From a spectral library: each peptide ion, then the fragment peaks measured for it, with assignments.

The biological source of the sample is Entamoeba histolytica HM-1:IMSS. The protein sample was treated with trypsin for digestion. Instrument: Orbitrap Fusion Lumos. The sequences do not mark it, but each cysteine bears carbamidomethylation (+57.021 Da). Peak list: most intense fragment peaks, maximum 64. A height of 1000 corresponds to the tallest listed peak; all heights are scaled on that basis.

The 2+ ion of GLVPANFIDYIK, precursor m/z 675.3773
1214.573 ... 95
1204.594 ... 93
1103.539 ... 346
1085.529 ... 61
1080.571 ... 1000 (y9)
1002.489 ... 252
983.517 ... 407 (y8)
934.459 ... 79
912.480 ... 407 (y7)
873.451 ... 263
821.381 ... 209
804.356 ... 76
798.439 ... 171 (y6)
793.388 ... 80
758.424 ... 202
679.271 ... 49
658.319 ... 309 (internal PANFID)
653.294 ... 64
651.371 ... 155 (y5)
641.296 ... 54
626.306 ... 51
611.356 ... 159
590.321 ... 47 (y10++)
543.294 ... 81 (internal PANFI)
540.790 ... 553 (y9++)
538.287 ... 222 (y4)
532.276 ... 74 (y9-NH3++)
490.230 ... 54 (internal NFID)
464.288 ... 203
430.209 ... 224 (internal PANF)
423.260 ... 116 (y3)
407.266 ... 56
402.214 ... 107
300.203 ... 144
294.181 ... 235
283.140 ... 220 (internal PAN)
270.181 ... 126 (b3)
260.197 ... 81 (y2)
249.090 ... 183
244.213 ... 281
233.165 ... 60
231.080 ... 84
229.119 ... 46 (internal ID)
227.103 ... 68
225.160 ... 118
221.095 ... 178
215.139 ... 100
211.144 ... 56
203.103 ... 47
201.124 ... 105 (internal ID-CO)
199.108 ... 77
197.129 ... 51 (internal VP)
187.144 ... 82
185.092 ... 116
183.149 ... 50
173.128 ... 76
171.113 ... 611 (b2)
169.097 ... 284 (internal PA)
167.081 ... 74
159.092 ... 86
157.097 ... 124
147.113 ... 427 (y1)
143.118 ... 639 (a2)
141.102 ... 342 (internal PA-CO)
Match confidence: very high, 99%

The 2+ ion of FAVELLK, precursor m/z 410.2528
672.427 ... 223 (y6)
601.391 ... 226 (y5)
502.323 ... 68 (y4)
484.312 ... 21 (y4-H2O)
455.287 ... 11 (internal VELL)
427.291 ... 11
413.240 ... 67 (internal AVEL)
373.281 ... 71 (y3)
342.202 ... 100 (internal VEL)
300.202 ... 12
300.155 ... 70 (internal AVE)
260.197 ... 102 (y2)
244.213 ... 19
243.134 ... 26 (internal EL)
242.186 ... 14 (y2-H2O)
229.118 ... 78 (internal VE)
219.113 ... 114 (b2)
201.124 ... 16 (internal VE-CO)
199.180 ... 18
191.118 ... 261 (a2)
175.119 ... 14
171.113 ... 34 (internal AV)
147.113 ... 96 (y1)
143.118 ... 19 (internal AV-CO)
136.076 ... 15
130.086 ... 40 (y1-NH3)
129.102 ... 68 (y1-H2O)
123.080 ... 11
120.081 ... 1000 (immonium F)
115.075 ... 12
113.060 ... 10
110.071 ... 12
101.060 ... 16
99.044 ... 12
97.065 ... 24
86.096 ... 147 (immonium L/I)
Match confidence: very high, 99%